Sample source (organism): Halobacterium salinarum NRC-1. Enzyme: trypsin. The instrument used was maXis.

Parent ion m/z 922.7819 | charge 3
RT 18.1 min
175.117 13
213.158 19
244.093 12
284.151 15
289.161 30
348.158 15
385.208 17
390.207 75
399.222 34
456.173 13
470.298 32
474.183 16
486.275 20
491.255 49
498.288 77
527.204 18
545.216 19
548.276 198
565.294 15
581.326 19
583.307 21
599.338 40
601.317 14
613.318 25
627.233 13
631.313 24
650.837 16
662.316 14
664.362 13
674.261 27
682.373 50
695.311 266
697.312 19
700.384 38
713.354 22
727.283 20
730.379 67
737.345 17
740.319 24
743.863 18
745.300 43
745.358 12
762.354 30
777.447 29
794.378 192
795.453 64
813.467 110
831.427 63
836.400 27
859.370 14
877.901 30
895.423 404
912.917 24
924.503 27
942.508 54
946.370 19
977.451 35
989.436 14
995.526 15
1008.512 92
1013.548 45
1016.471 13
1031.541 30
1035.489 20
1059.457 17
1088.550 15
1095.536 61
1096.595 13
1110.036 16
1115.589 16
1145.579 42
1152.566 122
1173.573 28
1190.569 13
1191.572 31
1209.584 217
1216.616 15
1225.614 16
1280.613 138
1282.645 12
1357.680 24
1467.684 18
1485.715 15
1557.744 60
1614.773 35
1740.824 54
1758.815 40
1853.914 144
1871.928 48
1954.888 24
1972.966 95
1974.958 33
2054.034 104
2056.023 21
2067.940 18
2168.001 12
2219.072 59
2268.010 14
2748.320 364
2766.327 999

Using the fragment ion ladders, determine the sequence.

The precursor, m/z 922.7819 with charge state 3+, has neutral mass 2765.324 Da.

y ions read from the C-terminal end; the starting point is water plus a proton (19.018):
y1 175.117: +156.099 = R
y2 289.161: +114.044 = N
y3 390.207: +101.046 = T
y4 491.255: +101.048 = T
y5 548.276: +57.021 = G
y6 695.311: +147.035 = M(+15.99)
y7 794.378: +99.067 = V
y8 895.423: +101.045 = T
y9 1008.512: +113.089 = L/I
y10 1095.536: +87.024 = S
y11 1152.566: +57.030 = G
y12 1209.584: +57.018 = G
y13 1280.613: +71.029 = A
y? 2168.001: +887.388 = an unread stretch
Final y -> MH+: 598.33 = an unread stretch

b series, read from the N-terminus, beginning at a proton (1.007):
b2 213.158: +212.151 = a gap, perhaps L/I + V
b4 385.208: +172.050 = a gap, perhaps D + G
b5 498.288: +113.080 = L/I
b6 599.338: +101.050 = T
b7 700.384: +101.046 = T
b8 813.467: +113.083 = L/I
b9 942.508: +129.041 = E
b10 1013.548: +71.040 = A
b? 1357.680: +344.132 = an unread stretch
b? 1557.744: +200.064 = a gap, perhaps A + E
b? 1614.773: +57.029 = G
b? 1758.815: +144.042 = a gap, perhaps G + S
b? 1972.966: +214.151 = a gap, perhaps L/I + T
b? 2219.072: +246.106 = a gap, perhaps M(+15.99) + V

Joining the ladders at b 1357.680 and y 1280.613: 129.05 = E

Sequence with mass gaps: [gap 212.151][gap 172.050]LTTLEA[gap 344.132]EAGGSLTVM[Oxidation]GTTNR. Any L could be I.

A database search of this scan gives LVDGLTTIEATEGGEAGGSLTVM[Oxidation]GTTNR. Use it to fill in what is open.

212.151 Da is LV, whose residues add up to 212.152.
172.050 Da is DG, whose residues add up to 172.048.
344.132 Da is TEGG, whose residues add up to 344.133.
The whole peptide comes to 2765.339 Da, against 2765.324 measured.

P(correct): 0.99
Fragment assignments: {"175.117": "y1+", "289.161": "y2+", "390.207": "y3+", "491.255": "y4+", "548.276": "y5+", "695.311": "y6+", "348.158": "y6++", "794.378": "y7+", "895.423": "y8+", "1008.512": "y9+", "1095.536": "y10+", "1152.566": "y11+", "1209.584": "y12+", "1280.613": "y13+", "762.354": "y16++", "912.917": "y19++", "977.451": "y20++", "2168.001": "y22+", "1191.572": "y24++", "213.158": "b2+", "385.208": "b4+", "498.288": "b5+", "599.338": "b6+", "700.384": "b7+", "813.467": "b8+", "942.508": "b9+", "1013.548": "b10+", "1357.680": "b14+", "1557.744": "b16+", "1614.773": "b17+", "1758.815": "b19+", "1871.928": "b20+", "1972.966": "b21+", "2219.072": "b23+", "631.313": "y6-CH4SO+", "730.379": "y7-CH4SO+", "831.427": "y8-CH4SO+", "1031.541": "y10-CH4SO+", "1145.579": "y12-CH4SO+", "1216.616": "y13-CH4SO+", "581.326": "b6-H2O+", "682.373": "b7-H2O+", "795.453": "b8-H2O+", "924.503": "b9-H2O+", "995.526": "b10-H2O+", "1096.595": "b11-H2O+", "1225.614": "b12-H2O+", "1282.645": "b13-H2O+", "1740.824": "b19-H2O+", "1853.914": "b20-H2O+", "2054.034": "b22-H2O+", "470.298": "a5+", "2766.327": "parent+", "244.093": "int EGG"}